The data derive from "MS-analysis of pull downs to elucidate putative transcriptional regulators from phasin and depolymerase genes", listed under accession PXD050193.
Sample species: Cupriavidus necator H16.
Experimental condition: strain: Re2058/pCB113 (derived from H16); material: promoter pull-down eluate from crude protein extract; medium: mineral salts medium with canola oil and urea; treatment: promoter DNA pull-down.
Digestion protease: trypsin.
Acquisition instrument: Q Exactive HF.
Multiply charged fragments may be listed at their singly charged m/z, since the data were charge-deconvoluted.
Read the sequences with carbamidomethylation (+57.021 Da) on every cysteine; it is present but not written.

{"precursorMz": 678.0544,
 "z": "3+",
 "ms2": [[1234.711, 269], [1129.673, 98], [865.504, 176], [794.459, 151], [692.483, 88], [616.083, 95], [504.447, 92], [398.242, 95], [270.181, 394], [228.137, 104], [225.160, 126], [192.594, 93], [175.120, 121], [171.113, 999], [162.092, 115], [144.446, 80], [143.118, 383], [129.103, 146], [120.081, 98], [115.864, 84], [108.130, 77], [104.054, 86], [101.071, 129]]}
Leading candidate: VAVLGAGVMGAQIAAHLINAR - 90%
Mods: none
Chemical formula: C89H154N28O24S
Monoisotopic mass: 2031.1411 Da
Explained intensity: 69%
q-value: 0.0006
Organism: Cupriavidus necator
Precursor neutral mass: 2031.141 Da
Order not shown by the fragments: V1-A2, L4-M9, G10-I13, A15-A20
Matched peaks: b2 171.113 | b3 270.181 | a2 143.118 | y12 1234.711 | y8 865.504 | y7 794.459 | Q immonium 101.071 | y1 175.120 | IN internal 228.137 | M immonium 104.054